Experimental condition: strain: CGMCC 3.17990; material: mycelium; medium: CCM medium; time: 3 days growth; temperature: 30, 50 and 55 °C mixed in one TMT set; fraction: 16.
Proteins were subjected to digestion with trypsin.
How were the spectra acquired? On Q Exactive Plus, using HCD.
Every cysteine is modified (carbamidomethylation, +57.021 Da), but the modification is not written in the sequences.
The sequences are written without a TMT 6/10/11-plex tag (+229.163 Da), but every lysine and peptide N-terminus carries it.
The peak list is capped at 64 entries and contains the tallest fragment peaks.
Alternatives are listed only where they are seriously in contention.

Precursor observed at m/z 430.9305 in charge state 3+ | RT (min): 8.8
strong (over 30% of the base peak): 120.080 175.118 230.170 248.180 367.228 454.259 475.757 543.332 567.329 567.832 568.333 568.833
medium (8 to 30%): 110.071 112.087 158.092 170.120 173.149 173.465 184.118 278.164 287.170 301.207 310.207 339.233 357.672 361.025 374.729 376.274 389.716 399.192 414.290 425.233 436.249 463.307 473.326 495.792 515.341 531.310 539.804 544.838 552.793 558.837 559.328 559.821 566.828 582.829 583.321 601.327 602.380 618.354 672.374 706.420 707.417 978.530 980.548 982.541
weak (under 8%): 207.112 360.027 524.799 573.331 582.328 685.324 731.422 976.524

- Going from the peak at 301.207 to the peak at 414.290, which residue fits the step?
  The residue matching the gap of 113.083 is leucine or isoleucine (L/I), residue mass 113.084.

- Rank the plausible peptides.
    AIEESKR	0.95

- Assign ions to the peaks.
  y1: 175.118
y3^2: 310.207
y4^2: 374.729
y6^2: 495.792
b1: 301.207
b2: 414.290
b3: 543.332
b4: 672.374
b6^2: 558.837
y1-NH3: 158.092
y3-NH3: 602.380
y4-NH3: 731.422
a3: 515.341
imm(R-NH3): 112.087
intact tag: 230.170

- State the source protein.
  Ubiquitin carboxyl-terminal hydrolase (CTHT_0056860, G0SCD8, Chaetomium thermophilum), residues 648 to 654.

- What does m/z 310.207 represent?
  Identity of m/z 310.207: y3^2 - the last 3 residues (SKR), charge 2+.

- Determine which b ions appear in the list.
  b1, b2, b3, b4 and b6.

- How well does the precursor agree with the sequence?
  theoretical_mz=430.9309; error=-0.9 ppm.